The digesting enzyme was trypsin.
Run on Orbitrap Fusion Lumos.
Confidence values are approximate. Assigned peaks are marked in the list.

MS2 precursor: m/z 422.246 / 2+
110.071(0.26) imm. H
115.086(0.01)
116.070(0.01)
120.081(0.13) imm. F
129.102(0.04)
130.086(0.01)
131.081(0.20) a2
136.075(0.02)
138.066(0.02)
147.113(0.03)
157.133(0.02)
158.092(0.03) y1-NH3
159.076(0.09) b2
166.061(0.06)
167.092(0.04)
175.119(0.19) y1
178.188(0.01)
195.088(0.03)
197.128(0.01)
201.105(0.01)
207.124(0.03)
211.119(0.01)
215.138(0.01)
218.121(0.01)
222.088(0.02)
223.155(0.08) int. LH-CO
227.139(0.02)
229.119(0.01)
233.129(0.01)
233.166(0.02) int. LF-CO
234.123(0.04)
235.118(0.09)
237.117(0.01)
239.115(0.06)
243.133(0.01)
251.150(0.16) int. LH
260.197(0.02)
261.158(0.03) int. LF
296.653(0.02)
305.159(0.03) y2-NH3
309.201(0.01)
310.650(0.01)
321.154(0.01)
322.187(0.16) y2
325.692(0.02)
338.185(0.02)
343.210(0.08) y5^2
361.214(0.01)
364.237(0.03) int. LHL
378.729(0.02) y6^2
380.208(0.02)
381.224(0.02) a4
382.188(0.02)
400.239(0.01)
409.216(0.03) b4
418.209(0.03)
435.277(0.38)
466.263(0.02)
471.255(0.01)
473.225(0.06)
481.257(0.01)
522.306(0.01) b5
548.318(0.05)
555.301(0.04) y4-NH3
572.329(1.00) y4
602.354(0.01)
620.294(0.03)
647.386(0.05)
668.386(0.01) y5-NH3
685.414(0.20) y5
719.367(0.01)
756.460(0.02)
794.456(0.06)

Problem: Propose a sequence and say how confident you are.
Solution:
1. SALHLFR [high, 98%]

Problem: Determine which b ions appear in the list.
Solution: b2, b4 and b5.

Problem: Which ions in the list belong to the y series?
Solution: y1, y2, y4, y5 and y6.

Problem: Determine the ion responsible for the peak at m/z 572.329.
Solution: For m/z 572.329, the assignment is y4: the last 4 residues (HLFR), charge 1+.

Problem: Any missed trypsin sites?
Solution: None.